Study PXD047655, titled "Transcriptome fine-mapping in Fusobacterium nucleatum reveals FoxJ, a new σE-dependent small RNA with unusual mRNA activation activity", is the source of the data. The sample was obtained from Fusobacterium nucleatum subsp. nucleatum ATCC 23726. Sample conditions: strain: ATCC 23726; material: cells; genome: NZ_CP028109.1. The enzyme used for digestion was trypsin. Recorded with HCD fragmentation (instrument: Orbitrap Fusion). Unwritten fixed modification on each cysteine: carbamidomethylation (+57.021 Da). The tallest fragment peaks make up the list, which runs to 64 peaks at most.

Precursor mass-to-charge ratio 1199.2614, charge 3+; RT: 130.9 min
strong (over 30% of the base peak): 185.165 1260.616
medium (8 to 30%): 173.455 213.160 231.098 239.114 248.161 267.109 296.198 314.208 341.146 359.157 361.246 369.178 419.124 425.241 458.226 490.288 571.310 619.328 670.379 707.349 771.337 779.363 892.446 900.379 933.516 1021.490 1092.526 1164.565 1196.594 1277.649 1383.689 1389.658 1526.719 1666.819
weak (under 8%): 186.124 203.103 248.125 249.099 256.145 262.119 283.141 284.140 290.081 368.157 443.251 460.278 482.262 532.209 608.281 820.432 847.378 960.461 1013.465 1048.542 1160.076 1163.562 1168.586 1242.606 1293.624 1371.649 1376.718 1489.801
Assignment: VITEQVNNLEHVIFANFTHEPAAELCEELTK
Estimated confidence: 0.99
Lower-ranked matches: -
PTMs: only the fixed ones
Elemental formula: C159H247N41O52S
Calculated mass: 3594.7664 Da
Matched intensity: 78%
Bonds covered: 20 of 30
Protein: Adenosylmethionine-8-amino-7-oxononanoate aminotransferase (bioA, D5RA44)
Residues: 72-102
Organism: Fusobacterium nucleatum
Observed mass: 3594.762 Da
Order not shown by the fragments: V1-I2, N7-H11, F14-T18, T30-K31
Interpreted peaks:
* 185.165 = a2
* 203.103 = int. TE-CO
* 213.160 = b2
* 231.098 = int. TE
* 239.114 = int. TH
* 248.161 = y2
* 249.099 = int. EH-H2O
* 262.119 = int. NF
* 267.109 = int. EH
* 290.081 = int. CE
* 296.198 = b3-H2O
* 314.208 = b3
* 341.146 = int. TEQ-H2O
* 359.157 = int. TEQ
* 361.246 = y3
* 368.157 = int. THE
* 369.178 = int. EPAA
* 419.124 = int. CEE
* 425.241 = b4-H2O
* 443.251 = b4
* 458.226 = int. TEQV
* 482.262 = int. PAAEL
* 490.288 = y4
* 532.209 = int. ELCE
* 571.310 = b5
* 619.328 = y5
* 670.379 = b6
* 779.363 = y6
* 892.446 = y7
* 1021.490 = y8
* 1092.526 = y9
* 1160.076 = y20 2+
* 1163.562 = y10
* 1164.565 = y10 iso1
* 1168.586 = b20 2+
* 1242.606 = y11-H2O
* 1260.616 = y11
* 1277.649 = b11
* 1371.649 = y12-H2O
* 1376.718 = b12
* 1389.658 = y12
* 1489.801 = b13
* 1526.719 = y13